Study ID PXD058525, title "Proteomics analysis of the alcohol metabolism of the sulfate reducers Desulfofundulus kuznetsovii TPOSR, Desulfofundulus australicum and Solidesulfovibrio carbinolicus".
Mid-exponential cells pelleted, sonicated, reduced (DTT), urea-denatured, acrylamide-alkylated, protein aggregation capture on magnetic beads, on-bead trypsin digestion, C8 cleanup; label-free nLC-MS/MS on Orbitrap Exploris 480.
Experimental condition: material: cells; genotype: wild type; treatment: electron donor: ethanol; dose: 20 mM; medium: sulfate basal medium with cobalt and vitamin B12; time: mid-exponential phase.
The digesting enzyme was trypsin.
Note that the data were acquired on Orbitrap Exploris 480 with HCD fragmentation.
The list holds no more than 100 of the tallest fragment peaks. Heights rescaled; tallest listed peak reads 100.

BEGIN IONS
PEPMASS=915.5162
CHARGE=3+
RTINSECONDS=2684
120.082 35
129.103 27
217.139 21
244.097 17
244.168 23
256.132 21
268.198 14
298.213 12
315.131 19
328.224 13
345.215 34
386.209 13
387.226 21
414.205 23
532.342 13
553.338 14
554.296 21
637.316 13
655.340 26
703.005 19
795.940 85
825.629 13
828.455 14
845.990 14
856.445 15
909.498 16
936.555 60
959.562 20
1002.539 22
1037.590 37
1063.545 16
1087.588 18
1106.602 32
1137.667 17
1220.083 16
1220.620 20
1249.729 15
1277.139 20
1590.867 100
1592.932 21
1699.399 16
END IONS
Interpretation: ATTILAAVADGAVPEDLVTPGHIFPLR
Confidence: 90%
Runners-up: none
Formula: C125H202N32O37 | Calculated mass: 2743.4909 Da | Error: +13.1 ppm | Matched intensity: 50% | Bond coverage: 8 of 26 | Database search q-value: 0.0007 | Residues the ladder does not order: A1-I4, L5-A6, A7-V8, A9-D10, G11-V13, P14-D16, L17-V18, P20-R27
Ion assignments:
  120.082 imm. F
  256.132 b(3)-H2O
  298.213 int(ILA)
  315.131 int(ADGA)
  328.224 int(TIL)
  387.226 b(4)
  553.338 b(6)-H2O
  795.940 y(14) 2+
  909.498 y(17) 2+
  936.555 y(8)
  1002.539 y(19) 2+
  1037.590 y(9)
  1087.588 y(21) 2+
  1249.729 y(11)
  1590.867 y(14)